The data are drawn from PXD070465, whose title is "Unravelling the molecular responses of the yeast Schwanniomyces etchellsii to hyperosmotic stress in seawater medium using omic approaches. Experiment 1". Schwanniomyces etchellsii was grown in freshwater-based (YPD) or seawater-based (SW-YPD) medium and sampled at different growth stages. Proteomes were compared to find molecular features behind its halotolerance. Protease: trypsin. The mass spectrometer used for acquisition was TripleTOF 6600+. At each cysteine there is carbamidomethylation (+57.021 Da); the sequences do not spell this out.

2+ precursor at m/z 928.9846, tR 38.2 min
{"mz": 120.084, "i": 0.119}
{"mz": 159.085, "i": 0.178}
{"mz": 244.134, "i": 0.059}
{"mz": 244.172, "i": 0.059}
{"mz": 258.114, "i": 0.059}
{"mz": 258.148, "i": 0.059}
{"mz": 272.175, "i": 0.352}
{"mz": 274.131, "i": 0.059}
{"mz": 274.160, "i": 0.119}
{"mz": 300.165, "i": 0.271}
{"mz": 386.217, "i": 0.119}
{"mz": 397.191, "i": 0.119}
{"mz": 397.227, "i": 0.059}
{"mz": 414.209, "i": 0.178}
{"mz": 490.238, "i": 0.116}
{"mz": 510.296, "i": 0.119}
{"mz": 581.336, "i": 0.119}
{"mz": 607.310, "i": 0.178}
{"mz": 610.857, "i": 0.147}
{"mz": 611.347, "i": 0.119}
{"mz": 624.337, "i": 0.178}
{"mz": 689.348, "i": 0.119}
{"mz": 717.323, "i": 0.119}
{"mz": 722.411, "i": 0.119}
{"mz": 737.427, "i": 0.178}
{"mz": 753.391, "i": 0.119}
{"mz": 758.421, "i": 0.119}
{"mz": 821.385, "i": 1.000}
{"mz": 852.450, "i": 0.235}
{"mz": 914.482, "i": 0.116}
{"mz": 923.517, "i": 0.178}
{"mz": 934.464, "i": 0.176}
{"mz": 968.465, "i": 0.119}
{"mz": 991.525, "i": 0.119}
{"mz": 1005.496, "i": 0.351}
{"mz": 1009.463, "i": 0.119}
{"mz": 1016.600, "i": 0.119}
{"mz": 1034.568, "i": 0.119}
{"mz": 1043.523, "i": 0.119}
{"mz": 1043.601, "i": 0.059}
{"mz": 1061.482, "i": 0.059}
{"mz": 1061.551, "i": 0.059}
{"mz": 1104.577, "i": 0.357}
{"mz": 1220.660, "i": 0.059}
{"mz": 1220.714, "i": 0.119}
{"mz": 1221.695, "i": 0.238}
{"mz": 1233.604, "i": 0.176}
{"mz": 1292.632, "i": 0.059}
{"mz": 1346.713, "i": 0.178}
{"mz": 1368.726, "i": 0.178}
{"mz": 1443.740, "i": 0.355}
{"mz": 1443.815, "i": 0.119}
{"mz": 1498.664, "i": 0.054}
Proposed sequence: WINPLEVALPYAPDMK
Match probability: 0.99
Modified residues: none
Formula: C88H133N19O23S
Bonds covered: 9 of 15
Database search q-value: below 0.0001
Neutral mass: 1855.955 Da
Labelled peaks:
{"mz": 120.084, "i": 0.119} <?>
{"mz": 159.085, "i": 0.178} <?>
{"mz": 244.134, "i": 0.059} <?>
{"mz": 244.172, "i": 0.059} <?>
{"mz": 258.114, "i": 0.059} <?>
{"mz": 258.148, "i": 0.059} <?>
{"mz": 272.175, "i": 0.352} <a2>
{"mz": 274.131, "i": 0.059} <?>
{"mz": 274.160, "i": 0.119} <?>
{"mz": 300.165, "i": 0.271} <b2>
{"mz": 386.217, "i": 0.119} <a3>
{"mz": 397.191, "i": 0.119} <b3-17>
{"mz": 397.227, "i": 0.059} <?>
{"mz": 414.209, "i": 0.178} <b3>
{"mz": 490.238, "i": 0.116} <y4>
{"mz": 510.296, "i": 0.119} <?>
{"mz": 581.336, "i": 0.119} <?>
{"mz": 607.310, "i": 0.178} <b5-17>
{"mz": 610.857, "i": 0.147} <?>
{"mz": 611.347, "i": 0.119} <?>
{"mz": 624.337, "i": 0.178} <b5>
{"mz": 689.348, "i": 0.119} <?>
{"mz": 717.323, "i": 0.119} <?>
{"mz": 722.411, "i": 0.119} <?>
{"mz": 737.427, "i": 0.178} <?>
{"mz": 753.391, "i": 0.119} <b6>
{"mz": 758.421, "i": 0.119} <?>
{"mz": 821.385, "i": 1.000} <y7>
{"mz": 852.450, "i": 0.235} <b7>
{"mz": 914.482, "i": 0.116} <?>
{"mz": 923.517, "i": 0.178} <?>
{"mz": 934.464, "i": 0.176} <y8>
{"mz": 968.465, "i": 0.119} <?>
{"mz": 991.525, "i": 0.119} <?>
{"mz": 1005.496, "i": 0.351} <y9>
{"mz": 1009.463, "i": 0.119} <?>
{"mz": 1016.600, "i": 0.119} <?>
{"mz": 1034.568, "i": 0.119} <?>
{"mz": 1043.523, "i": 0.119} <?>
{"mz": 1043.601, "i": 0.059} <?>
{"mz": 1061.482, "i": 0.059} <?>
{"mz": 1061.551, "i": 0.059} <?>
{"mz": 1104.577, "i": 0.357} <y10>
{"mz": 1220.660, "i": 0.059} <?>
{"mz": 1220.714, "i": 0.119} <?>
{"mz": 1221.695, "i": 0.238} <?>
{"mz": 1233.604, "i": 0.176} <y11>
{"mz": 1292.632, "i": 0.059} <?>
{"mz": 1346.713, "i": 0.178} <y12>
{"mz": 1368.726, "i": 0.178} <?>
{"mz": 1443.740, "i": 0.355} <y13>
{"mz": 1443.815, "i": 0.119} <?>
{"mz": 1498.664, "i": 0.054} <?>